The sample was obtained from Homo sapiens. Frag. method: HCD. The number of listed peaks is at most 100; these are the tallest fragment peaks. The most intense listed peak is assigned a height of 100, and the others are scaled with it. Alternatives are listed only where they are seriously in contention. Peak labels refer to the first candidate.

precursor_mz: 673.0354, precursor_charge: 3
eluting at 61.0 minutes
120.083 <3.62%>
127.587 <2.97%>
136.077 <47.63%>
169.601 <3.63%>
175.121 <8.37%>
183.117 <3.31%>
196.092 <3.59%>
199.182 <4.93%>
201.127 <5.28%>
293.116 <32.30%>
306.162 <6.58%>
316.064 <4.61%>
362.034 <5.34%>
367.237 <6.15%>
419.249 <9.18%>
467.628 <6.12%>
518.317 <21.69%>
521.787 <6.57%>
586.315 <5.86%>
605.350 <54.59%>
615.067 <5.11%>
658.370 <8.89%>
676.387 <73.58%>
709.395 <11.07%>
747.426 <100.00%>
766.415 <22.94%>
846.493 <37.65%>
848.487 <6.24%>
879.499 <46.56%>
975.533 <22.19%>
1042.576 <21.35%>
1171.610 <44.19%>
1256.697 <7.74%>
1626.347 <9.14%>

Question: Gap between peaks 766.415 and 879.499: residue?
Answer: gap=113.084; residue=leucine or isoleucine (L/I); residue mass=113.084

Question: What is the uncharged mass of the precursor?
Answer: 2016.084 Da, obtained as 3 × (m/z − 1.00728).

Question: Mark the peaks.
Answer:
mz,ion
136.077,Y immonium
175.121,y1
293.116,internal YE
306.162,y2
367.237,b4
419.249,y3
518.317,y4
605.350,y5
658.370,y6-H2O
676.387,y6
709.395,b8
747.426,y7
766.415,b9
846.493,y8
879.499,b10
975.533,y9
1171.610,b12

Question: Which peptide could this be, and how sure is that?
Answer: APVVADGVGLYEVAASVIMR [high]

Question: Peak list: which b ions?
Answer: b4, b8, b9, b10 and b12.

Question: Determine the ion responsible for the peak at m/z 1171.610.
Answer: It is b12 at m/z 1171.610: the first 12 residues (APVVADGVGLYE), charge 1+.

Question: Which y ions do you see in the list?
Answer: y1, y2, y3, y4, y5, y6, y7, y8 and y9.

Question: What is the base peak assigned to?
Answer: The signal at m/z 747.426 is annotated y7: the last 7 residues (AASVIMR), charge 1+.